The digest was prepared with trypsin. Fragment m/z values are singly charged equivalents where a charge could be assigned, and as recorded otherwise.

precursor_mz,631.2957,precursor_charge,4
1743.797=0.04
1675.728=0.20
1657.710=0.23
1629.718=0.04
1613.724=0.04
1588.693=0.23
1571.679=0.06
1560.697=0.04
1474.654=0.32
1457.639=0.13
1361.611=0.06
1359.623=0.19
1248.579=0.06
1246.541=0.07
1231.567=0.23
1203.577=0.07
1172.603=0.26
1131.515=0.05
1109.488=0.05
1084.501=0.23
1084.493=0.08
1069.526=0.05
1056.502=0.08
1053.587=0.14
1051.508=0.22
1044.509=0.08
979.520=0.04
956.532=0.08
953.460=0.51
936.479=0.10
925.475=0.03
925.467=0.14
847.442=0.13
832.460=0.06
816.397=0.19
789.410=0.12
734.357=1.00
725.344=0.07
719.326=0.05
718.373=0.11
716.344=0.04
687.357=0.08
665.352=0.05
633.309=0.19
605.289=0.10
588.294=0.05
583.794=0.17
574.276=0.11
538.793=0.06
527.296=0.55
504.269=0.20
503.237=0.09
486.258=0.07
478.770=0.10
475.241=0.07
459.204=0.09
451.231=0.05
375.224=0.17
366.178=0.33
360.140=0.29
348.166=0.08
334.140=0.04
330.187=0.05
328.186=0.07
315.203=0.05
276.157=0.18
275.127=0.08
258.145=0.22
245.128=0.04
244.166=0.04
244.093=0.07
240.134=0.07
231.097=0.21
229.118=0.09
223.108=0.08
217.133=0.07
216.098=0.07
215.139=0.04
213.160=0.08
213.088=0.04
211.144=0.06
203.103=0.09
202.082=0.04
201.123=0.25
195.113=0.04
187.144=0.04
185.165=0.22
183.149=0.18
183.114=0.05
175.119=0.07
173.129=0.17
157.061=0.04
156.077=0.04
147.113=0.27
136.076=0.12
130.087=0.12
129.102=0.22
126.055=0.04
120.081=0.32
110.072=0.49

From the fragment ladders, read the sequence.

Precursor at m/z 631.2957 and 4+, hence neutral mass 2521.154 Da.

We read the y series from the C-terminus, starting from water plus a proton (19.018):
y1 147.113: +128.095 = K
y2 276.157: +129.044 = E
y3 375.224: +99.067 = V
y4 504.269: +129.045 = E
y5 633.309: +129.040 = E
y6 734.357: +101.048 = T
y7 847.442: +113.085 = L/I
Intact peptide (MH+) less the final y ion: 1674.72 = a stretch of undetermined residues

Take a proton (1.007) as the start and read the b series from the N-terminus:
b2 229.118: +228.111 = possibly D + L/I, or E + V, or M + P
b3 366.178: +137.060 = H
b4 503.237: +137.059 = H
b5 574.276: +71.039 = A
b6 687.357: +113.081 = L/I
b7 816.397: +129.040 = E
b8 953.460: +137.063 = H
b9 1084.501: +131.041 = M
b10 1231.567: +147.066 = F
b11 1359.623: +128.056 = Q
b12 1474.654: +115.031 = D
b13 1588.693: +114.039 = N
b14 1675.728: +87.035 = S

Combined: <gap 228.111>HHALEHMFQDNSLTEEVEK. These steps give only the mass of each gap. I and L are not distinguished.

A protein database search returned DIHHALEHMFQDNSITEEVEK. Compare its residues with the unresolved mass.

- DI: calculated 228.111, observed 228.111
Whole peptide: calculated 2521.154 Da, measured 2521.154.

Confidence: high
Ion assignments: 734.357 [y6], 953.460 [b8], 110.072 [immonium H], 366.178 [b3], 120.081 [immonium F], 1474.654 [b12], 360.140 [int(TEE)], 147.113 [y1], 201.123 [a2], 1084.501 [b9], 1657.710 [b14-H2O], 1588.693 [b13], 1231.567 [b10], 129.102 [y1-H2O], 258.145 [y2-H2O], 231.097 [int(TE)], 504.269 [y4], 1675.728 [b14], 816.397 [b7], 1359.623 [b11], 633.309 [y5], 276.157 [y2], 375.224 [y3], 925.467 [a8], 1457.639 [b12-NH3], 847.442 [y7], 130.087 [y1-NH3], 574.276 [b5], 229.118 [b2], 503.237 [b4], 203.103 [int(TE-CO)], 348.166 [b3-H2O], 275.127 [int(HH)], 687.357 [b6], 1056.502 [a9], 216.098 [int(QD-CO)], 244.093 [int(QD)], 486.258 [y4-H2O], 1203.577 [a10], 475.241 [a4], 1571.679 [b13-NH3], 451.231 [int(HALE)], 215.139 [int(IT)], 1560.697 [a13], 202.082 [int(NS)], 213.088 [int(TE-H2O)], 716.344 [y6-H2O], 187.144 [int(IT-CO)]